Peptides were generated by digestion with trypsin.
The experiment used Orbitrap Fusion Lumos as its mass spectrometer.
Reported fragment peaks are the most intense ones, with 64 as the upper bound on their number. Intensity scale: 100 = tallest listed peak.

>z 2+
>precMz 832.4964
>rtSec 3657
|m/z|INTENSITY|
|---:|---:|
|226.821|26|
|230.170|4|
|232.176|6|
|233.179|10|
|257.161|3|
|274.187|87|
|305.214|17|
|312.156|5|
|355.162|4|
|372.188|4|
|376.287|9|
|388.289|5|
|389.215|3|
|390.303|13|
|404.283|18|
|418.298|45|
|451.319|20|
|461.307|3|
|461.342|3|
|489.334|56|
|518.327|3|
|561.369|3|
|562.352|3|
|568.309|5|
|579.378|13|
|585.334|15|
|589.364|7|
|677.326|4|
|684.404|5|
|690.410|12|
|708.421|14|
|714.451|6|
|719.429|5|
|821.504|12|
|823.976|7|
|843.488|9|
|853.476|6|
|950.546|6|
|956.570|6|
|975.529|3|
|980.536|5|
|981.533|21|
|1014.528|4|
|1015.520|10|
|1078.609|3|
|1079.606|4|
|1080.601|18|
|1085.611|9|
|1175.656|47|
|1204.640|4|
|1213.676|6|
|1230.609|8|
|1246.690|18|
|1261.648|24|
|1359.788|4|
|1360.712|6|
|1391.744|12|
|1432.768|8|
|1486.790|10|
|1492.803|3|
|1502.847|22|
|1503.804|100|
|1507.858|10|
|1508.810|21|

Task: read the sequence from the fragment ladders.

Converting the precursor at m/z 832.4964 (2+) to neutral mass gives 1662.978 Da.

y series, C-terminal end first, starting from the mass of water plus a proton (19.018):
y1 451.319: +432.301 = K(+304.21)
y2 579.378: +128.059 = Q
y3 708.421: +129.043 = E
y4 821.504: +113.083 = L/I
y5 950.546: +129.042 = E
y6 1078.609: +128.063 = Q
y7 1175.656: +97.047 = P
y8 1246.690: +71.034 = A
From the last y ion to the whole peptide (MH+): 417.30 = L/I with the terminal +304.21

b series from the N-terminal end, starting value H+ (1.007):
b1 418.298: +417.291 = L/I with the terminal +304.21
b2 489.334: +71.036 = A
b4 714.451: +225.117 = a gap that fits P + Q (order open)
b5 843.488: +129.037 = E
b6 956.570: +113.082 = L/I
b7 1085.611: +129.041 = E
b8 1213.676: +128.065 = Q
The gap from the last b ion to the whole peptide (MH+, less water) is 432.30, which corresponds to K(+304.21)

Calculated mass 1662.980 Da; matched peptide [TMTpro]-LAPQELEQK[TMTpro]. Note that the steps do not separate L from I.

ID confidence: 0.99
Fragment annotation: 305.214 = cleaved tag | 355.162 = int. PQE | 390.303 = a1+ | 418.298 = b1+ | 451.319 = y1+ | 461.342 = a2+ | 489.334 = b2+ | 561.369 = y2-H2O+ | 562.352 = y2-NH3+ | 579.378 = y2+ | 690.410 = y3-H2O+ | 708.421 = y3+ | 714.451 = b4+ | 821.504 = y4+ | 823.976 = parent-NH3++ | 843.488 = b5+ | 950.546 = y5+ | 956.570 = b6+ | 1078.609 = y6+ | 1079.606 = y6+ iso1 | 1085.611 = b7+ | 1175.656 = y7+ | 1213.676 = b8+ | 1246.690 = y8+